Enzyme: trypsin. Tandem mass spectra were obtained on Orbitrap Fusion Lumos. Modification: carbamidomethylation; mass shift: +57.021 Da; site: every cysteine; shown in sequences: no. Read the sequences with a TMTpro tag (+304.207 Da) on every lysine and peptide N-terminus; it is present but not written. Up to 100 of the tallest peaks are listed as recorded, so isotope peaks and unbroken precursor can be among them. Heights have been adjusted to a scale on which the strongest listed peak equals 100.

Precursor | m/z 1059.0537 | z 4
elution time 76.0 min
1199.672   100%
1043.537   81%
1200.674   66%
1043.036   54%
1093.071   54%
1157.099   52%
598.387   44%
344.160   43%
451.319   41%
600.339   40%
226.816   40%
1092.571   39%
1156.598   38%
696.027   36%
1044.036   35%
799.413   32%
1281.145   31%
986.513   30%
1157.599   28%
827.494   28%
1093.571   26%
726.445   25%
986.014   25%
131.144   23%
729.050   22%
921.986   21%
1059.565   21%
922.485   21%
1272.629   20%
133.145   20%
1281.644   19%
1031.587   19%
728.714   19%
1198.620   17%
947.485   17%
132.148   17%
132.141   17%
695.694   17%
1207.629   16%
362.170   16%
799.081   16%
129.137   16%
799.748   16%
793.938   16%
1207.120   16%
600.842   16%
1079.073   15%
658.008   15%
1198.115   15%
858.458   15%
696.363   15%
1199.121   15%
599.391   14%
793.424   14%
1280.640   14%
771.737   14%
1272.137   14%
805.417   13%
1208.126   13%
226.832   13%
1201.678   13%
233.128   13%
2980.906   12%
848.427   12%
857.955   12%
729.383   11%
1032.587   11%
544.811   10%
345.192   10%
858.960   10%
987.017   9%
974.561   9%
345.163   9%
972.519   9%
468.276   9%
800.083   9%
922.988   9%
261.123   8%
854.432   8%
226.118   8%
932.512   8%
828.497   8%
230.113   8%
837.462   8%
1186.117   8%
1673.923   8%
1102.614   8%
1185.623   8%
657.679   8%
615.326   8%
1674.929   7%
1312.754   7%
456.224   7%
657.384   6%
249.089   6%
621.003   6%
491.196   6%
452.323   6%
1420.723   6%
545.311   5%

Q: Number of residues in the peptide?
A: 31 residues long.

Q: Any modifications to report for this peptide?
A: Yes, specifically oxidation on M19.

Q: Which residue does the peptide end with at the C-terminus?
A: Lysine (K)

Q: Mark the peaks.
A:
451.319,y1 +K
598.387,y2 +F
726.445,y3 +Q
827.494,y4 +T
974.561,y5 +F
1031.587,y6 +G
1102.614,y7 +A
1199.672,y8 +P
600.339,y8++
1312.754,y9 +L
1673.923,y12 +PYT
837.462,y12++
468.276,b1 +Y
932.512,b5
544.811,b6++ +R
857.955,b12++
921.986,b13++ +Q
986.014,b14++ +Q
657.679,b14+++
1043.036,b15++ +N
695.694,b15+++
1092.571,b16++ +V
728.714,b16+++
1156.598,b17++ +Q
1207.120,b18++ +T
1280.640,b19++ +M(+15.99)
1198.115,b18-H2O++
1272.137,b19-NH3++
226.118,internal-PAG
230.113,internal-QT
233.128,internal-PY-CO
249.089,internal-TM(+15.99)
261.123,internal-PY
344.160,internal-PYT-H2O
362.170,internal-PYT
129.137,tag reporter
131.144,tag reporter
132.141,tag reporter
132.148,tag reporter
133.145,tag reporter
345.163,internal-PYT-H2O M+1
452.323,y1 M+1
545.311,b6++ M+1
599.391,y2 M+1
600.842,y8++ M+1
658.008,b14+++ M+1
696.027,b15+++ M+1
696.363,b15+++ M+2
729.050,b16+++ M+1
729.383,b16+++ M+2
828.497,y4 M+1
858.458,b12++ M+1
858.960,b12++ M+2
922.485,b13++ M+1
922.988,b13++ M+2
986.513,b14++ M+1
987.017,b14++ M+2
1032.587,y6 M+1
1043.537,b15++ M+1
1044.036,b15++ M+2
1093.071,b16++ M+1
1093.571,b16++ M+2
1157.099,b17++ M+1
1157.599,b17++ M+2
1198.620,b18-H2O++ M+1
1199.121,b18-H2O++ M+2
1200.674,y8 M+1
1201.678,y8 M+2
1207.629,b18++ M+1
1208.126,b18++ M+2
1272.629,b19-NH3++ M+1
1281.145,b19++ M+1
1281.644,b19++ M+2
1674.929,y12 M+1

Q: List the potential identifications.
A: YVEVHRPLSAEEQQNVQTM(+15.99)PYTLPAGFTQFK 99%

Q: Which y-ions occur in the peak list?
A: y1, y2, y3, y4, y5, y6, y7, y8, y9 and y12.